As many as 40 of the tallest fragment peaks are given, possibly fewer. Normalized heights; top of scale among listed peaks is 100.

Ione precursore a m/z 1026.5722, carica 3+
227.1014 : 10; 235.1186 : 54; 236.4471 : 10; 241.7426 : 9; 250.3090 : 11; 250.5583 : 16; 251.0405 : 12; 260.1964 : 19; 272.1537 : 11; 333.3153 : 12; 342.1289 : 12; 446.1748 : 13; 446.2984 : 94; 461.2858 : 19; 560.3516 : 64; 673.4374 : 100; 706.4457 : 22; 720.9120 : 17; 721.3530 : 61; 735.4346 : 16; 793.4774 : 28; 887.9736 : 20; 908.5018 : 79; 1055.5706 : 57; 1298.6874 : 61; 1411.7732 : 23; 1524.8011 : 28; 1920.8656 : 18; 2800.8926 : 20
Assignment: VLPHLIPLSIENNLNLNQFN[Deamidated]SFISVIK
Confidence: 0.90
Mods: deamidation on N20
Intensity explained: 63%
Bond coverage: 10 of 26
Protein: SCY1-like protein 2 (SCYL2, Q6P3W7)
Residues: 570-596
Measured neutral mass: 3076.695 Da
Explained peaks: 260.1964 = y2 | 446.2984 = y4 | 706.4457 = y6 | 793.4774 = y7 | 908.5018 = y8 | 1055.5706 = y9 | 1524.8011 = y13 | 560.3516 = b5 | 673.4374 = b6 | 720.9120 = b13^2 | 235.1186 = internal-PH | 461.2858 = internal-LPHL

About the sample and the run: Sample organism: Homo sapiens. Recorded for this sample: material: cells; genotype: EGFR T1041A; extract: EGFR immunoprecipitate; method: AP-MS, Q Exactive. Digestion protease: trypsin. Fragmentation mode: HCD.